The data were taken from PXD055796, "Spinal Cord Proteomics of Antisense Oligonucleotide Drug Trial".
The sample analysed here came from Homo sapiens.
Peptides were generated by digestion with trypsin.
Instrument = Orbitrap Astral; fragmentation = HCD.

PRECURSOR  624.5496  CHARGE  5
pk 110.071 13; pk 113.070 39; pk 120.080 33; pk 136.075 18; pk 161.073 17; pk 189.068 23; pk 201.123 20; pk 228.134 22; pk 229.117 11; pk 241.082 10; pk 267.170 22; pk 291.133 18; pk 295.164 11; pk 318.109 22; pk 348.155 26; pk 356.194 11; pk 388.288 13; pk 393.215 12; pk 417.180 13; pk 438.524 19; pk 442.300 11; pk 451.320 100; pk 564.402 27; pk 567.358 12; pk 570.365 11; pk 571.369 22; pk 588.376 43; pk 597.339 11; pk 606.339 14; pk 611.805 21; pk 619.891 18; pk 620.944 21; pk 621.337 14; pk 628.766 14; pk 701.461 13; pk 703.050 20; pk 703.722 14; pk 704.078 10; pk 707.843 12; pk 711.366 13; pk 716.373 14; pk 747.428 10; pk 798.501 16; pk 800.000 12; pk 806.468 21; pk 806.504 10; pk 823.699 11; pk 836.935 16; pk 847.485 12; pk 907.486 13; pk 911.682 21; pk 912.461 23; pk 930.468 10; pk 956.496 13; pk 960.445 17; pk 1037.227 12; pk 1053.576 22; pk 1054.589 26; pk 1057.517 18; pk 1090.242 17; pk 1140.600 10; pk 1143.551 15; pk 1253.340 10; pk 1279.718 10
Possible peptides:
1) GMEVVQLNLSRPIEEQGPLDVIIHK(tmtpro) (confidence 90%)
PTMs: a TMTpro tag on K25; Monoisotopic mass: 3117.7181 Da; Matched intensity: 30%; Bonds covered: 9 of 24; Protein match: Inositol-tetrakisphosphate 1-kinase (ITPK1, Q13572); Organism: Homo sapiens; Order not shown by the fragments: G1-M2, V5-Q16, L19-I22
What each peak is: 451.32 [y1+ +K(tmtpro)], 588.38 [y2+ +H], 701.46 [y3+ +I], 571.37 [y7++], 619.89 [y8++ +P], 189.07 [b2+ +GM], 318.11 [b3+ +E], 417.18 [b4+ +V], 912.46 [b16++], 570.37 [y2-H2O+], 161.07 [a2+], 620.94 [prec-H2O^5], 356.19 [int QLN], 110.07 [imm. H]